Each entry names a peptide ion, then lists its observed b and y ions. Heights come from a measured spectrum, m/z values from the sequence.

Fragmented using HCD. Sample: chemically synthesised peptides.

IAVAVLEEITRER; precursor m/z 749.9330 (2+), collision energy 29
175.119 100 y1
185.128 66 b2
284.197 39 b3
355.234 52 b4
402.222 14 y6^2
454.302 18 b5
657.872 23 y11^2
674.394 14 y5
693.391 13 y12^2
932.480 16 y7
1045.564 22 y8
1324.747 22 b12

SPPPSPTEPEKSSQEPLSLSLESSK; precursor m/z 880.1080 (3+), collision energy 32
147.113 10 y1
185.092 39 b2
234.145 12 y2
282.145 36 b3
321.177 27 y3
450.219 16 y4
466.230 8 b5
530.798 15 y10^2
563.304 10 y5
650.336 32 y6
763.420 16 y7
793.373 9 b8
838.394 5 b16^2
850.452 38 y8
923.476 21 y17^2
1060.589 100 y10
1087.047 26 y20^2
1130.563 6 y21^2
1179.090 27 y22^2
1189.631 21 y11
1227.616 18 y23^2
1404.722 6 y13
1491.754 7 y14

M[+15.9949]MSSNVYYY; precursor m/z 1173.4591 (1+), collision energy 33
182.081 3 y1
279.083 100 b2
345.145 11 y2
366.115 55 b3
453.147 11 b4
567.190 37 b5
666.259 89 b6
829.322 14 b7
992.385 4 b8

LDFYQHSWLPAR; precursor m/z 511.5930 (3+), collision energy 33
172.108 5 y3^2
175.119 27 y1
229.118 45 b2
246.156 5 y2
343.209 100 y3
376.187 4 b3
433.735 42 y7^2
446.203 1 b7^2
456.293 36 y4
497.764 9 y8^2
539.243 1 b8^2
539.250 1 b4
579.296 31 y9^2
642.372 40 y5
644.311 9 b10^2
652.830 63 y10^2
710.344 60 y11^2
729.404 85 y6
804.367 1 b6
866.463 55 y7
891.400 1 b7
994.522 15 y8
1077.479 5 b8
1157.585 4 y9

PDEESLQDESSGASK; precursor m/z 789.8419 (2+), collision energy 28
147.113 12 y1
213.087 71 b2
234.145 37 y2
305.182 11 y3
342.130 80 b3
362.203 22 y4
449.235 25 y5
471.172 94 b4
536.267 36 y6
558.204 38 b5
665.310 40 y7
671.288 27 b6
780.337 88 y8
799.347 24 b7
908.396 96 y9
914.374 21 b8
1021.480 55 y10
1043.416 5 b9
1108.512 100 y11
1130.448 4 b10
1237.554 33 y12
1345.539 5 b13
1366.597 41 y13
1432.571 4 b14
1481.624 31 y14

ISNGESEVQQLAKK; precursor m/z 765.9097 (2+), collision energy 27
147.113 15 y1
201.123 10 b2
275.208 15 y2
315.166 3 b3
346.245 20 y3
372.188 8 b4
459.329 12 y4
501.230 13 b5
587.388 12 y5
608.830 17 y11^2
665.852 92 y12^2
709.368 100 y13^2
715.446 21 y6
814.515 20 y7
816.373 4 b8
943.557 17 y8
1030.589 62 y9
1072.491 10 b10
1159.632 17 y10
1185.575 4 b11
1216.653 25 y11
1256.612 7 b12
1330.696 11 y12
1417.728 3 y13

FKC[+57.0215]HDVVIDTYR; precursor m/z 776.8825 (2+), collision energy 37
175.119 43 y1
276.171 14 b2
436.201 22 b3
439.230 85 y3
554.257 19 y4
667.341 29 y5
766.409 50 y6
787.356 18 b6
865.478 69 y7
980.505 100 y8
1117.564 47 y9
1277.594 28 y10

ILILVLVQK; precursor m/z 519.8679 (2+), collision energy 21
147.113 6 y1
227.175 68 b2
340.259 9 b3
374.240 35 y3
406.784 11 y7^2
586.392 8 y5
665.496 11 b6
699.476 37 y6
812.560 100 y7
925.644 8 y8

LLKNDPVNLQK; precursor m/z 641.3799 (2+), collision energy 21
147.113 10 y1
227.175 11 b2
275.171 7 y2
355.270 7 b3
388.255 5 y3
469.313 9 b4
502.298 6 y4
504.298 1 b9^2
528.296 100 y9^2
568.327 5 b10^2
584.340 45 b5
584.838 26 y10^2
601.367 1 y5
681.393 2 b6
698.420 58 y6
780.461 5 b7
813.446 11 y7
894.504 3 b8
927.489 43 y8
1007.588 5 b9
1055.584 15 y9
1135.647 7 b10

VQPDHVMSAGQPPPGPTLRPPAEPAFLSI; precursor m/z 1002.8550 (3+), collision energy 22
219.134 9 y2
228.134 3 b2
332.218 4 y3
575.769 5 b11^2
624.296 11 b12^2
647.376 8 y6
672.822 6 b13^2
721.348 1 b14^2
749.859 2 b15^2
798.385 1 b16^2
807.382 1 b7
880.491 4 y17^2
905.451 4 b18^2
929.017 100 y18^2
965.451 3 b9
983.502 14 b19^2
1041.562 5 y10
1150.531 61 b11
1180.594 15 b23^2
1264.639 7 b25^2
1338.174 11 b26^2
1390.215 3 y27^2
1394.716 7 b27^2

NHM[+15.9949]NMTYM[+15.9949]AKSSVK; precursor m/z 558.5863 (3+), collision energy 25
147.113 69 y1
252.109 84 b2
373.141 32 b6^2
383.710 22 y7^2
399.145 19 b3
465.242 30 y8^2
619.377 44 y6
644.228 23 b5
671.273 19 b11^2
711.825 100 y12^2
714.789 20 b12^2
764.323 37 b13^2
766.413 32 y7
929.476 26 y8

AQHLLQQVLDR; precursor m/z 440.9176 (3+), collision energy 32
175.119 49 y1
200.103 2 b2
202.119 2 y3^2
225.627 1 b4^2
251.653 1 y4^2
282.169 3 b5^2
290.146 23 y2
337.162 38 b3
346.198 10 b6^2
403.230 100 y3
410.227 2 b7^2
450.246 39 b4
502.298 55 y4
563.330 26 b5
630.357 29 y5
691.389 14 b6
758.416 3 y6
819.447 9 b7
871.500 1 y7